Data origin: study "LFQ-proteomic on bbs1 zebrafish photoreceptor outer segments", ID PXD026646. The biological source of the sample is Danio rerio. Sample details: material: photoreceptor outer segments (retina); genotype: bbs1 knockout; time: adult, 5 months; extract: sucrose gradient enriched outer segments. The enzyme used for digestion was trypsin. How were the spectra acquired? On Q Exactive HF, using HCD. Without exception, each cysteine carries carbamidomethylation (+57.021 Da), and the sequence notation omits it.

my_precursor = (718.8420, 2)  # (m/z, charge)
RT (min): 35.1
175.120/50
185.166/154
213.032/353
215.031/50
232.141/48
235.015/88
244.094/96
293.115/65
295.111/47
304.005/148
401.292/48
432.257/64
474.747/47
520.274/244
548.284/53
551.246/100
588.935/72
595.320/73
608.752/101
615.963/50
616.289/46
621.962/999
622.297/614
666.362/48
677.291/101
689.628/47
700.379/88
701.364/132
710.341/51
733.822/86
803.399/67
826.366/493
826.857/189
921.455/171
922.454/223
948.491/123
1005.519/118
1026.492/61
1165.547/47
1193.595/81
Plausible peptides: {"DQSTGPGQAYSIGR": "90%"}
Mods: none | Molecular formula: C59H93N19O23 | Calculated monoisotopic mass: 1435.6692 Da | Mass error: +0.2 ppm | Cleavages seen: 8 of 13 | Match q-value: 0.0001 | Protein match: Macrophage-capping protein (scinla, A0JMJ1) | Taxon: Danio rerio | Precursor neutral mass: 1435.669 Da
Assignments:
y1: 175.12
y2: 232.14
b2: 244.09
y4: 432.26
y9 2+: 474.75
y5: 595.32
y6: 666.36
y9: 948.49
y10: 1005.52
y12: 1193.60